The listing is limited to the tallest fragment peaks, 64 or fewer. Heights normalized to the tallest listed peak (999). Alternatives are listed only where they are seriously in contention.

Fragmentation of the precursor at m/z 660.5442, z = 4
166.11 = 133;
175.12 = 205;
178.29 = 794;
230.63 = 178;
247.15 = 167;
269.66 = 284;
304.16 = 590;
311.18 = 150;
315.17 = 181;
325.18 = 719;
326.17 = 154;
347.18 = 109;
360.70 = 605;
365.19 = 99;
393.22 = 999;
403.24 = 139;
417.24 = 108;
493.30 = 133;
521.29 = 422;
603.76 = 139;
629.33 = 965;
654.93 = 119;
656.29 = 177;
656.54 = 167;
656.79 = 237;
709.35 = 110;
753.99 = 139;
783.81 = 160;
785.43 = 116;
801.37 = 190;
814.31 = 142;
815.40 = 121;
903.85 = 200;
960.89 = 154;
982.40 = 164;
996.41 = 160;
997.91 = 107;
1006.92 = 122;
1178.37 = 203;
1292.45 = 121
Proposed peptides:
1) RLNHQAISATHC[+57.0215]C[+57.0215]EC[+57.0215]GDPIDER - probable, 90%
Share of listed intensity explained: 51%; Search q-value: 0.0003; Neutral mass: 2638.148 Da; Order taken from the database: R1-H4, S8-C15, G16-D17, P18-D20
Peaks accounted for:
- 629.33: y5
- 325.18: b5++
- 360.70: b6++
- 304.16: y2
- 521.29: b4
- 656.79: precursor-NH3++++ M+2
- 175.12: y1
- 903.85: y15++
- 801.37: y7
- 315.17: y5++
- 656.29: precursor-NH3++++
- 656.54: precursor-NH3++++ M+1
- 326.17: internal-DPI
- 493.30: a4
- 417.24: b7++
- 365.19: internal-LNH

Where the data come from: Organism of origin: Escherichia coli. The study develops and validates false-discovery-rate estimation for protein-protein interactions identified by crosslinking mass spectrometry in E. coli. In this dataset, complexes affinity-purified from E. coli K12 strains with endogenously SPA-tagged RpoB, NusG or YacL were crosslinked with the photoactivatable crosslinker sulfo-SDA. Crosslinked peptides were separated by size exclusion and acquired per fraction in duplicate injections to map the binding site of YacL on RNA polymerase. Recorded for this sample: run type: fraction series; strain: K12; material: affinity pull-down eluate from cell lysate; genotype: SPA-tagged nusG; treatment: anti-FLAG pull-down, bait NusG; extract: sulfo-SDA crosslinked tryptic peptides, peptide size exclusion fraction; fraction: SEC fraction 08. Digestion enzyme: trypsin. Data were collected on Orbitrap Fusion Lumos.